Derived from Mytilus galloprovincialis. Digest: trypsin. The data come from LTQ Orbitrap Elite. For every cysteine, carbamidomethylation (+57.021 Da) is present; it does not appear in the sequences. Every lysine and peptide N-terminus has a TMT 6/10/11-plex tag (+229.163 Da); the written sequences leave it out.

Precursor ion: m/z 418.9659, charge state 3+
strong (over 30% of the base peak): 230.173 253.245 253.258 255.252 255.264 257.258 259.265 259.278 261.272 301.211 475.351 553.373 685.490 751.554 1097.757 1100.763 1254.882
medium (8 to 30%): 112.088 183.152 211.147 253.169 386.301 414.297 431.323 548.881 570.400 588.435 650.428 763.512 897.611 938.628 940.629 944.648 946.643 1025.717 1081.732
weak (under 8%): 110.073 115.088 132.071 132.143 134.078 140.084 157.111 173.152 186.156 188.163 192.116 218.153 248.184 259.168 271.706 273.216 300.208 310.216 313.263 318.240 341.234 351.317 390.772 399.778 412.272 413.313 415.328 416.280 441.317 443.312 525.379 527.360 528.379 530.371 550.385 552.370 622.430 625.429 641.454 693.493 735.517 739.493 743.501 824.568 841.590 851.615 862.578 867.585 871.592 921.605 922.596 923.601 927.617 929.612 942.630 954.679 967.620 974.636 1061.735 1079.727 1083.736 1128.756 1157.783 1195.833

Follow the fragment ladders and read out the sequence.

The precursor appears at m/z 418.9659 with charge 3+; its neutral mass is 1253.876 Da.

y series, reading in from the C-terminus, initial value water plus a proton (19.018):
y2 475.351: +456.333 = a gap (could be K(+229.16) + V, in either order)
y3 588.435: +113.084 = L/I
y4 685.490: +97.055 = P
y5 841.590: +156.100 = R
y6 954.679: +113.089 = L/I
Beyond the last y ion, up to the whole peptide (MH+): 300.20 = A with the terminal +229.16

b fragments, read from the N-terminus, starting with one proton (1.007):
b1 301.211: +300.204 = A with the terminal +229.16
b2 414.297: +113.086 = L/I
b3 570.400: +156.103 = R

Putting the steps together: ALRPL<456.333>. This is not a full sequence. L is written for L/I.

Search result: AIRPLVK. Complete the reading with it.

The gap of 456.333 is VK[TMT6plex], calculated 456.326.
Whole peptide: calculated 1253.859 Da, measured 1253.876.

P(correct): 90%
Annotation: 112.088: imm. R-NH3; 230.173: cleaved tag; 273.216: a1; 301.211: b1; 310.216: internal-PLV; 386.301: a2; 390.772: b5²⁺; 414.297: b2; 475.351: y2; 553.373: b3-NH3; 570.400: b3; 588.435: y3; 650.428: b4-NH3; 685.490: y4; 763.512: b5-NH3; 824.568: y5-NH3; 841.590: y5; 862.578: b6-NH3; 954.679: y6; 1254.882: p